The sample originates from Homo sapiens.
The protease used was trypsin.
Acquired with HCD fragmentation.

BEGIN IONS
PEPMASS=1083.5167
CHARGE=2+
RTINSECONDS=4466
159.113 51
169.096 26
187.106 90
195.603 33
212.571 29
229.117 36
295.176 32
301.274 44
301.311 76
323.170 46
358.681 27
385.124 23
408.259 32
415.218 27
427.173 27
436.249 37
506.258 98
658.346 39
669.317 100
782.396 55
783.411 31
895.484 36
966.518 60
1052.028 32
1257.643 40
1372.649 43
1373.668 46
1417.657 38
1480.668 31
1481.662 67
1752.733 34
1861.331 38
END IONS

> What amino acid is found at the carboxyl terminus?
Lysine, symbol K.

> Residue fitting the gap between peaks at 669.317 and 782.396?
The observed gap, 113.079, agrees with the residue mass of leucine or isoleucine (L/I), 113.084.

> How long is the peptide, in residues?
Number of residues: 19.

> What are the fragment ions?
y5 506.258; y6 +Y 669.317; y7 +L 782.396; y8 +L 895.484; y9 +A 966.518; y11 +QY 1257.643; y12 +D 1372.649; b2 +SV 187.106; b4 +VE 415.218; b2-H2O 169.096; b13-NH3 1480.668; a2 159.113; int. VE 229.117

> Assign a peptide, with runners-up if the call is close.
SVVETDYDQYALLYSQGSK
Assignment confidence: secure, 99%
Lower-ranked matches: none

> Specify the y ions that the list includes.
y5, y6, y7, y8, y9, y11 and y12.